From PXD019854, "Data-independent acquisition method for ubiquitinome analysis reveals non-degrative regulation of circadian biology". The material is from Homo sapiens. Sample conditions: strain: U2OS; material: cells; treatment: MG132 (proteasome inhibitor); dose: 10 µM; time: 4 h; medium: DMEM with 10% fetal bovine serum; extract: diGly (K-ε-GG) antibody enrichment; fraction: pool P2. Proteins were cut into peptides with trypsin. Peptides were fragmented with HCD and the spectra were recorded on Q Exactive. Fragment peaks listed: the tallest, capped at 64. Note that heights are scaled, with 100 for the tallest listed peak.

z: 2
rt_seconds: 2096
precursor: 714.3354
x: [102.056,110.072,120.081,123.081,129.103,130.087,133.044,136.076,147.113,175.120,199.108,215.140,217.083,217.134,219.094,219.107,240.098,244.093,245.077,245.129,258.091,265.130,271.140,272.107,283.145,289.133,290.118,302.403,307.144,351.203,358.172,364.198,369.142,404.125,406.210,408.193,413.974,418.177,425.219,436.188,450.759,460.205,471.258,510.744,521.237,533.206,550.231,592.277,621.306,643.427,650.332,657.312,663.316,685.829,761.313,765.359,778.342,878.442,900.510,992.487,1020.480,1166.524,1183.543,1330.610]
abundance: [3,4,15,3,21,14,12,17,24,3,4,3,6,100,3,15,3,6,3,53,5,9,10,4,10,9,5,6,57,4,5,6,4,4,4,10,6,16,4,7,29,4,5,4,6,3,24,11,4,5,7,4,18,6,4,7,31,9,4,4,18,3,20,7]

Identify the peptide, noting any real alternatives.
1. PFYK(gg)DINEC(cam)K, probability 99%

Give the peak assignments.
102.056 imm. E, 120.081 imm. F, 129.103 y1-H2O, 130.087 y1-NH3, 133.044 imm. C(cam), 136.076 imm. Y, 147.113 y1, 217.134 a2, 244.093 int. NE, 245.129 b2, 289.133 y2-H2O, 290.118 y2-NH3, 307.144 y2, 358.172 int. K(gg)D, 404.125 int. NEC(cam), 406.210 int. YK(gg), 408.193 b3, 418.177 y3-H2O, 436.188 y3, 471.258 int. K(gg)DI, 510.744 y7 2+, 521.237 int. YK(gg)D, 533.206 y4-NH3, 550.231 y4, 592.277 y8 2+, 650.332 b4, 663.316 y5, 761.313 y6-NH3, 765.359 b5, 778.342 y6, 878.442 b6, 992.487 b7, 1020.480 y7, 1166.524 y8-NH3, 1183.543 y8, 1330.610 y9

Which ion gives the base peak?
The signal at m/z 217.134 is annotated a2: the first 2 residues (PF), charge 1+, minus CO.

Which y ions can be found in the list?
y1, y2, y3, y4, y5, y6, y7, y8 and y9.

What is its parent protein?
Fibrillin-2 (FBN2, P35556), residues 1069 to 1078.